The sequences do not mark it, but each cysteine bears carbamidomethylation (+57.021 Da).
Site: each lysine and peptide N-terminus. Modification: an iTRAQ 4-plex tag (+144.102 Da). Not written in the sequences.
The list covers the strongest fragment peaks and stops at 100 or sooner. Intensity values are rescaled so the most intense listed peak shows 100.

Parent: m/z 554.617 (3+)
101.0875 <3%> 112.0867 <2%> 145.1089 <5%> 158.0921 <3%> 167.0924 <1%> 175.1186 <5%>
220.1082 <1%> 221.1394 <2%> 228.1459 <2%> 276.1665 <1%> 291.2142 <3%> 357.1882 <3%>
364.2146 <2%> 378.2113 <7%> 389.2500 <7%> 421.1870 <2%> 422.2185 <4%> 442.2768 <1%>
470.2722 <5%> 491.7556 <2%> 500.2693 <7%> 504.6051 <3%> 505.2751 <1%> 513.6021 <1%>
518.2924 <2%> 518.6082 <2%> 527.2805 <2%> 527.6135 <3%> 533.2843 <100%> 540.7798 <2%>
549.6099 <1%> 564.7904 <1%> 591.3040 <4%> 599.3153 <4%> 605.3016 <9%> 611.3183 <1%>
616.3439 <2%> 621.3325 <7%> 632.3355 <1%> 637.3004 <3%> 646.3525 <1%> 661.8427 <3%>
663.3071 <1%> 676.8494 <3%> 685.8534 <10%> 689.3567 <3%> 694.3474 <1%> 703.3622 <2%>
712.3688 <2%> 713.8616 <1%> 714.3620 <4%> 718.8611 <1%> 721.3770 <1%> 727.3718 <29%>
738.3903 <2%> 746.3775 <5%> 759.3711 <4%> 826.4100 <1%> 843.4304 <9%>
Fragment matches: 175.1186 y1+ +R, 276.1665 y2+ +T, 389.2500 y3+ +I, 518.2924 y4+ +E, 632.3355 y5+ +N, 689.3567 y6+ +G, 746.3775 y7+ +G, 843.4304 y8+ +P, 422.2185 y8++, 500.2693 y9++ +R, 564.7904 y10++ +E, 621.3325 y11++ +L, 685.8534 y12++ +E, 421.1870 b2+ +M[Oxidation]E, 663.3071 b4+ +LE, 637.3004 b10++, 158.0921 y1-NH3+, 826.4100 y8-NH3+, 491.7556 y9-NH3++, 676.8494 y12-H2O++, 357.1882 b2-CH4SO+, 470.2722 b3-CH4SO+, 599.3153 b4-CH4SO+, 533.2843 prec-CH4SO+++, 112.0867 R-NH3 immonium, 145.1089 cleaved tag
Candidate: M[Oxidation]ELERPGGNEITR
Estimated confidence: secure, 99%
Modifications: oxidation on M1; Share of listed intensity explained: 66%; Bonds covered: 12 of 12; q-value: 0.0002; Protein's organism: Homo sapiens; Residues whose order the peaks leave open: none

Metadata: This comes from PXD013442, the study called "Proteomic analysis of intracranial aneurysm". The sample was prepared from Homo sapiens. Sample conditions: material: brain vessel tissue; groups in itraq mix: control and three intracranial aneurysm subgroups (pooled). Cleaved with trypsin. The mass spectrometer used was LTQ Orbitrap, with HCD as the fragmentation method.